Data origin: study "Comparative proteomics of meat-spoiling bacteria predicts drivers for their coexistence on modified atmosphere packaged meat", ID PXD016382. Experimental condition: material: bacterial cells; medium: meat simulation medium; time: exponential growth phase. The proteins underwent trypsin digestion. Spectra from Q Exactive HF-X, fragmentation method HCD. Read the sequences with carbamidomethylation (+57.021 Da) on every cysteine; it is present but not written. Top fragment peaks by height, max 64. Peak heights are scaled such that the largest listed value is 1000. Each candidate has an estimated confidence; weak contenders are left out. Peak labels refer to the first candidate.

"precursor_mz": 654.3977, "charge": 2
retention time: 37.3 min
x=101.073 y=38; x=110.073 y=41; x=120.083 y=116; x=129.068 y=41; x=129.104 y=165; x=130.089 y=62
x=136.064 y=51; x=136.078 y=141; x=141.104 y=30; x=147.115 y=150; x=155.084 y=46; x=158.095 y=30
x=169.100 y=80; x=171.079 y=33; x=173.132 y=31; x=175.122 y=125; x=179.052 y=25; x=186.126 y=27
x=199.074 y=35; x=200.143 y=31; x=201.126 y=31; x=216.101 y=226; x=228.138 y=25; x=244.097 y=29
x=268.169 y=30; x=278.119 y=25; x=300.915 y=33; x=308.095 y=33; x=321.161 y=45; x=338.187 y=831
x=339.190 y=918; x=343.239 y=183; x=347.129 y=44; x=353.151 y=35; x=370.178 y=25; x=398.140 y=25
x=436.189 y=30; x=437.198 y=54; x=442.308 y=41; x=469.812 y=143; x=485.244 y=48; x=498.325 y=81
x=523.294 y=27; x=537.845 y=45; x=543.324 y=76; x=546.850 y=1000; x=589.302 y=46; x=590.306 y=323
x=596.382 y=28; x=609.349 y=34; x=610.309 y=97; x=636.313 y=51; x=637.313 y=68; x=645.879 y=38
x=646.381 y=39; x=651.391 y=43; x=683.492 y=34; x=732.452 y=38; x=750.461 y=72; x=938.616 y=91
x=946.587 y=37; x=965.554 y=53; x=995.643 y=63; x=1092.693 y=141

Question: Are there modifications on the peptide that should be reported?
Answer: No, none to report.

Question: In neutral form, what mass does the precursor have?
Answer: 1306.781 Da, which is the difference m/z − 1.00728 multiplied by 2.

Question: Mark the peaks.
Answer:
y_1 +K	147.12
y_3 +PV	343.24
y_4 +V	442.31
y_6 +LK	683.49
y_9 +PSA	938.62
y_9^2	469.81
y_10 +G	995.64
y_10^2	498.33
y_11 +P	1092.69
y_11^2	546.85
b_2 +TN	216.10
b_4 +PG	370.18
b_10	965.55
y_1-H2O	129.10
y_1-NH3	130.09
y_11-H2O^2	537.85
b_2-NH3	199.07
b_4-NH3	353.15
b_11-NH3^2	523.29
precursor-NH3^2	645.88
internal-PSALKV	596.38
precursor-NH3^2 isotope	646.38

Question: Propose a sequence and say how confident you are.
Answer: TNPGPSALKVPVK
Match confidence: 99%

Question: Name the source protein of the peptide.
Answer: 1-acyl-sn-glycerol-3-phosphate acyltransferase (plsC, A0A1D2KTF0, Brochothrix thermosphacta), residues 87 to 99.

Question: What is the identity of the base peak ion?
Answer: The peak at m/z 546.850 is the ion y_11^2, which here means the last 11 residues (PGPSALKVPVK), charge 2+.

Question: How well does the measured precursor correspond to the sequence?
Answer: Theoretical m/z = 654.3877, thus error = +15.3 ppm.

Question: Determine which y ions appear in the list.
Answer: y1, y3, y4, y6, y9, y10 and y11.